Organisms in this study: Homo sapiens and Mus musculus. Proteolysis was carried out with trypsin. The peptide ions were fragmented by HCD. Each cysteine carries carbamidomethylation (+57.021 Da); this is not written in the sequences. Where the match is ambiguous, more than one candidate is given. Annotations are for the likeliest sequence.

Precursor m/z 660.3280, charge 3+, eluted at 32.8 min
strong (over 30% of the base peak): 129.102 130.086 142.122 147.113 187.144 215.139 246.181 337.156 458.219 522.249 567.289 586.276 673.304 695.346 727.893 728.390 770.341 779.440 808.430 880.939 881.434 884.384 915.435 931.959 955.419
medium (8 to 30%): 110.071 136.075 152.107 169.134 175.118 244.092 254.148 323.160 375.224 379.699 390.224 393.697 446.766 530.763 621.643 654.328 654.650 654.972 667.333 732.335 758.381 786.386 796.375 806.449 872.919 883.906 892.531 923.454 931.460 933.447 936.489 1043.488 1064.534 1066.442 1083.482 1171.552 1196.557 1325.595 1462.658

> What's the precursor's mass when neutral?
That works out to 1977.962 Da: (m/z − 1.00728) × 3.

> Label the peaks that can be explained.
175.118 -> y1+ +R, 567.289 -> y4+ +TYQ, 695.346 -> y5+ +Q, 808.430 -> y6+ +I, 936.489 -> y7+ +Q, 673.304 -> b5+, 337.156 -> b5++, 786.386 -> b6+ +I, 393.697 -> b6++, 915.435 -> b7+ +E, 458.219 -> b7++, 1043.488 -> b8+ +Q, 522.249 -> b8++, 1171.552 -> b9+ +Q, 586.276 -> b9++, 654.328 -> prec-H2O+++, 654.650 -> prec-NH3+++, 110.071 -> immonium H, 136.075 -> immonium Y

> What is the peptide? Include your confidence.
* SYREHIEQQIQTYQR (firm, 99%)

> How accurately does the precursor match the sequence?
The error is -1.8 ppm relative to the theoretical m/z of 660.3292.

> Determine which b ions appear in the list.
b5, b6, b7, b8 and b9.